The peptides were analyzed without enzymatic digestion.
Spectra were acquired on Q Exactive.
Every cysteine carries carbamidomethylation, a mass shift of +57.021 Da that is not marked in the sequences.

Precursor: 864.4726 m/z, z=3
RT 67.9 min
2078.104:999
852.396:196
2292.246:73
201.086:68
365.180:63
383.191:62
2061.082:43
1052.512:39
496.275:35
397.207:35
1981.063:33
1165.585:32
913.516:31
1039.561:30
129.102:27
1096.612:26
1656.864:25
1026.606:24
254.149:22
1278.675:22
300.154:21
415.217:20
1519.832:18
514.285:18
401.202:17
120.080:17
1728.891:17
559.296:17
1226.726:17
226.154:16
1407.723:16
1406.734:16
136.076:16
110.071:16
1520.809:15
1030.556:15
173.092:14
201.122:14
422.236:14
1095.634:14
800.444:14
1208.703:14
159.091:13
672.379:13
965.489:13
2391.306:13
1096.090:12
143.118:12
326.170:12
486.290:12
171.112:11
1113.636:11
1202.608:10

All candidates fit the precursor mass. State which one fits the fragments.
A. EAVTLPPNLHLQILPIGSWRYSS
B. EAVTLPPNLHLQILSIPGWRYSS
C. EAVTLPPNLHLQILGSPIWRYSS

EAVTLPPNLHLQILSIPGWRYSS, choice B. Matching the b and y ions to the spectrum gives 16 for A, 18 for B and 16 for C.

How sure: 99%
Fragment matches: y18 (2078.104) | y7 (852.396) | y20 (2292.246) | b2 (201.086) | b4-H2O (383.191) | y18-NH3 (2061.082) | y9 (1052.512) | b5-H2O (496.275) | y17 (1981.063) | y10 (1165.585) | y18 2+ (1039.561) | y14 (1656.864) | y11 (1278.675) | b3 (300.154) | y13 (1519.832) | b5 (514.285) | b4 (401.202) | internal PPNLH (559.296) | y12 (1406.734) | imm(Y) (136.076) | imm(H) (110.071) | y18-H2O 2+ (1030.556) | a2 (173.092) | internal VT (201.122) | internal LPPN (422.236) | imm(W) (159.091) | internal PPNLHL (672.379) | y8 (965.489) | y21 (2391.306) | y19 2+ (1096.090) | internal AV-CO (143.118) | a5 (486.290) | internal AV (171.112)